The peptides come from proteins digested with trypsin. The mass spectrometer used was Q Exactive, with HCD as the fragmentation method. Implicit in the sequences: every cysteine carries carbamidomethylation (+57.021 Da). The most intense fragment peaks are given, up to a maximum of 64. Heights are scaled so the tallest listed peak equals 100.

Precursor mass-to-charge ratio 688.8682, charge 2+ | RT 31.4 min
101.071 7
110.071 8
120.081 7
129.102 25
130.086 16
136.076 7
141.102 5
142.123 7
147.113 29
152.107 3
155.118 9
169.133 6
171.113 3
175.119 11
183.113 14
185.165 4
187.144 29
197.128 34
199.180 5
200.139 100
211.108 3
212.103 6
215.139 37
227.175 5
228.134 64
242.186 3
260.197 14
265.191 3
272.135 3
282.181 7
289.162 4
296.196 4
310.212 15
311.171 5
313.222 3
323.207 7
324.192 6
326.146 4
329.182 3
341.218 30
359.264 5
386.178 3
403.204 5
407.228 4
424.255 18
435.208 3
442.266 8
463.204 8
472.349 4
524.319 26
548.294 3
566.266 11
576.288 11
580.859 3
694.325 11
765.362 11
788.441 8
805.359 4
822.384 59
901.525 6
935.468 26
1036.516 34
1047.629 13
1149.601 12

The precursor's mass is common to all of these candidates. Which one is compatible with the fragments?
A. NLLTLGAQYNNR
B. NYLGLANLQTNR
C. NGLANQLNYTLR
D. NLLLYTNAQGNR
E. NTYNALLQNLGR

A = NLLTLGAQYNNR.

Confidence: 0.99
Fragment annotation: y1 175.119, y2 289.162, y3 403.204, y4 566.266, y5 694.325, y6 765.362, y7 822.384, y8 935.468, y9 1036.516, y10 1149.601, b2 228.134, b3 341.218, b4 442.266, y2-NH3 272.135, y3-NH3 386.178, y7-NH3 805.359, b2-NH3 211.108, b3-H2O 323.207, b3-NH3 324.192, b4-H2O 424.255, a2 200.139, a3 313.222, internal LG 171.113, internal LT-CO 187.144, internal LT-H2O 197.128, internal LL-CO 199.180, internal LT 215.139, internal LL 227.175, immonium Q 101.071, immonium Y 136.076